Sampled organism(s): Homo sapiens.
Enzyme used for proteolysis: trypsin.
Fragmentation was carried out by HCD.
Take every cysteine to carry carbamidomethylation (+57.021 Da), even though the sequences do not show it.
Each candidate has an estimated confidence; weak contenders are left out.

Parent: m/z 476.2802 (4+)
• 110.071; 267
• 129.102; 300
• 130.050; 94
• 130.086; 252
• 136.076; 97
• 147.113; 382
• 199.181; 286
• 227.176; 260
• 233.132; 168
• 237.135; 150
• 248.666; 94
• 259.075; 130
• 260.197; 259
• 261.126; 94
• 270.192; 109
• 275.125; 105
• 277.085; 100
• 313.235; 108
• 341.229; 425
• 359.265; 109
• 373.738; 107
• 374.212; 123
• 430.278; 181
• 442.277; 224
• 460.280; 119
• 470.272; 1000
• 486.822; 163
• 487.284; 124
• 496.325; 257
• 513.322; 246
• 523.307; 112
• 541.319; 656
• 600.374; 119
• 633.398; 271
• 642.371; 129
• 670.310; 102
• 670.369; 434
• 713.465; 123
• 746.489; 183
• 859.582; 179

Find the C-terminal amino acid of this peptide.
K, lysine.

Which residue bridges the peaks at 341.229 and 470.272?
The difference is 129.043, which corresponds to glutamate (E), residue mass 129.043.

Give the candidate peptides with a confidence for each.
RLAEAEM(+15.99)LLLLHHVLK - 99%

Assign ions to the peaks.
- immonium H, 110.071
- y1-H2O, 129.102
- y1-NH3, 130.086
- y1, 147.113
- internal LL-CO, 199.181
- internal LL, 227.176
- internal M(+15.99)L-CO, 233.132
- internal HV, 237.135
- y4++, 248.666
- internal EM(+15.99)-H2O, 259.075
- y2, 260.197
- internal M(+15.99)L, 261.126
- b2, 270.192
- internal HH, 275.125
- internal EM(+15.99), 277.085
- a3, 313.235
- b3, 341.229
- y3, 359.265
- y6++, 373.738
- internal M(+15.99)LL, 374.212
- y7++, 430.278
- a4, 442.277
- prec-CH4SO++++, 460.280
- b4, 470.272
- y8++, 486.822
- y4, 496.325

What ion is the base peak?
That peak, m/z 470.272, is b4: the first 4 residues (RLAE), charge 1+.

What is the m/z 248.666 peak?
The ion y4++ gives the peak at m/z 248.666; it corresponds to the last 4 residues (HVLK), charge 2+.

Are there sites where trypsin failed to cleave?
1 left uncut: after R1.